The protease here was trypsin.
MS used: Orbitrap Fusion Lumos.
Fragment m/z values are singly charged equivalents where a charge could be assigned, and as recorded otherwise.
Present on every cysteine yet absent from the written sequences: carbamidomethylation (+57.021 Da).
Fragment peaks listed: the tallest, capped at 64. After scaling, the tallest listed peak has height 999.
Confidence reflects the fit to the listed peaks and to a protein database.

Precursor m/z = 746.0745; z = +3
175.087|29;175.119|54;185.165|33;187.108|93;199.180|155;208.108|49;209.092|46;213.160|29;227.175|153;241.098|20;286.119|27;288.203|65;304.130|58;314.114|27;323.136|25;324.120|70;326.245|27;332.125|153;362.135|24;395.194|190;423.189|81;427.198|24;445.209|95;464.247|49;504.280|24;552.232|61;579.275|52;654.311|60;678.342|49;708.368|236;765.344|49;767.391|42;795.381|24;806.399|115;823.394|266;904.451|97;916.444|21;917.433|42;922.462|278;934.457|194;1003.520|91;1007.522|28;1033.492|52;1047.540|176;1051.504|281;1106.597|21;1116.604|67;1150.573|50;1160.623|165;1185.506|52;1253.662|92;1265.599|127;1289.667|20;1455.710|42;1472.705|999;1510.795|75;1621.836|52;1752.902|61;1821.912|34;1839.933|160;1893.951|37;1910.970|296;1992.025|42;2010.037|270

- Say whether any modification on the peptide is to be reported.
  No modifications to list.

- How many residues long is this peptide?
  It has 21 residues.

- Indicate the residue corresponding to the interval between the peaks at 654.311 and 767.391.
  Gap 113.080: leucine or isoleucine (L/I), residue mass 113.084.

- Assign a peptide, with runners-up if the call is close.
  LLVASNQGSLHIVHLSEGSFK
Assignment confidence: 0.99

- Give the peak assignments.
  654.311  y6
767.391  y7
904.451  y8
1003.520  y9
1116.604  y10
1253.662  y11
1510.795  y14
1752.902  y16
1839.933  y17
1910.970  y18
2010.037  y19
227.175  b2
326.245  b3
1621.836  y15-NH3
1821.912  y17-H2O
1893.951  y18-NH3
1992.025  y19-H2O
199.180  a2

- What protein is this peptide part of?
  U3 small nucleolar RNA-associated protein 4 homolog (Utp4, Q8R2N2), residues 452 to 472.

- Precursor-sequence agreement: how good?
  From the calculated m/z, 746.0743, an error of +0.2 ppm follows.

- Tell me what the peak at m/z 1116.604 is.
  At m/z 1116.604 the ion is y10, which denotes the last 10 residues (IVHLSEGSFK), charge 1+.

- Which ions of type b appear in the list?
  b2 and b3.